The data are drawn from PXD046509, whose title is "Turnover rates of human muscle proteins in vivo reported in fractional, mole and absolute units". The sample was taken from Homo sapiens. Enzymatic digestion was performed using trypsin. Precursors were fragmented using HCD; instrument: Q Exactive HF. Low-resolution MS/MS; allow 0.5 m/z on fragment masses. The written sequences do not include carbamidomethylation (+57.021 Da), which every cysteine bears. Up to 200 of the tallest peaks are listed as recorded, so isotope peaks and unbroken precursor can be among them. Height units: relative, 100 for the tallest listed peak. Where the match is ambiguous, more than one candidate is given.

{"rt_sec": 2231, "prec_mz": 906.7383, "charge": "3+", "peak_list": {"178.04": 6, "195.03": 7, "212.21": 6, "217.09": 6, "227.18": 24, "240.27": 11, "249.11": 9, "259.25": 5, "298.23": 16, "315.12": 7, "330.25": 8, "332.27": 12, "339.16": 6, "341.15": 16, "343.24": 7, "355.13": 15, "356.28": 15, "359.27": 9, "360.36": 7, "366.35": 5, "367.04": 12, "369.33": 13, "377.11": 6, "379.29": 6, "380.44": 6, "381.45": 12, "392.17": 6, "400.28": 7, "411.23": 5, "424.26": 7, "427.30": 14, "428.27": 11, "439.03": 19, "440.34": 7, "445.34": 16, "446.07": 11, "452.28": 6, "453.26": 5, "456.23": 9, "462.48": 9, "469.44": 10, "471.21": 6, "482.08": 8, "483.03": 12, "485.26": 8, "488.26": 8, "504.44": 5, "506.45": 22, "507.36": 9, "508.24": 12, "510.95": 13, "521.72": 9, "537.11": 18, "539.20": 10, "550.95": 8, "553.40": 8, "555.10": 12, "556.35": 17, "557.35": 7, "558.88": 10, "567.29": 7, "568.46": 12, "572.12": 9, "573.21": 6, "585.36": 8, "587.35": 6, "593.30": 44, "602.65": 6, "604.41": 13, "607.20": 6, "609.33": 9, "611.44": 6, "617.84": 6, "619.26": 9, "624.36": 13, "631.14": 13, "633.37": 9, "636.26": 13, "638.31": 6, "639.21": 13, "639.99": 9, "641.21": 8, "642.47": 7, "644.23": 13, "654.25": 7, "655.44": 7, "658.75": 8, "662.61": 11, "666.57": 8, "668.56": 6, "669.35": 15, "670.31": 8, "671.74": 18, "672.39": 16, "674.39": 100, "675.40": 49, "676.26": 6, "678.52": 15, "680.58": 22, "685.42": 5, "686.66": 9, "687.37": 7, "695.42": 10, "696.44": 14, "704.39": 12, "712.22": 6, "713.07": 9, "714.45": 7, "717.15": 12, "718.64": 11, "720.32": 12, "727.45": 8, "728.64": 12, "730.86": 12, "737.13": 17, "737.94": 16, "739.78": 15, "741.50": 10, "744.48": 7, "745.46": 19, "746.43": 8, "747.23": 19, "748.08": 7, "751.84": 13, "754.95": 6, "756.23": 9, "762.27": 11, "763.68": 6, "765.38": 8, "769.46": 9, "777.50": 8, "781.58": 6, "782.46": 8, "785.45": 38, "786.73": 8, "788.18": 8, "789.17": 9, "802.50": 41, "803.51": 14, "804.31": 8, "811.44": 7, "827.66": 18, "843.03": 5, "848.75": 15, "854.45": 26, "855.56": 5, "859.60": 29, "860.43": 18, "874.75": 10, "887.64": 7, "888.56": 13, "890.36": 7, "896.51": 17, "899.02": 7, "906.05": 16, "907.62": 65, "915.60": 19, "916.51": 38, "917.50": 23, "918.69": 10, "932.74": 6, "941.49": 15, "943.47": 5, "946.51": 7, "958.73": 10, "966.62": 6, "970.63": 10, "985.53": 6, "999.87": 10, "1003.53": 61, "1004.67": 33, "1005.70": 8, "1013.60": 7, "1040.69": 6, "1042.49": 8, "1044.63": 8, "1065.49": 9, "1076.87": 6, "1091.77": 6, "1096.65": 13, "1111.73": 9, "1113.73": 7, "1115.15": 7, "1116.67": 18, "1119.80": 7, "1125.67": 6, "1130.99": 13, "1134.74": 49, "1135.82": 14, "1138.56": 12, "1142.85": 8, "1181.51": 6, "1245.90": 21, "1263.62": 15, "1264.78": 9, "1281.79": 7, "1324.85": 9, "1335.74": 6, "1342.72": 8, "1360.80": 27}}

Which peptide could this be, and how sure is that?
LSEDGTTVSPAADNPEMSGGGAPAEETK
Reliability: near certain, 99%
Next best: none in contention

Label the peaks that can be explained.
y4 506.45
y6 674.39
y7 745.46
y8 802.50
y9 859.60
y10 916.51
y11 1003.53
y12 1134.74
y13 1263.62
y20²⁺ 958.73
b3 330.25
b4 445.34
b7 704.39
b15²⁺ 728.64
y3-H2O 359.27
y7-H2O 727.45
y11-H2O 985.53
b4-H2O 427.30
b6-H2O 585.36
b8-H2O or y8-NH3 785.45
y4+i 507.36
y6+i 675.40
y7+i 746.43
y9+i 860.43
y10+i 917.50
y11+i 1004.67
y12+i 1135.82
y13+i 1264.78

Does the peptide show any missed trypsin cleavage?
No site was missed.

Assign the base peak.
mz=674.39; ion=y6; description=the last 6 residues (PAEETK), charge 1+

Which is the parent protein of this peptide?
Smoothelin-like protein 1 (SMTNL1, A8MU46), residues 8 to 35.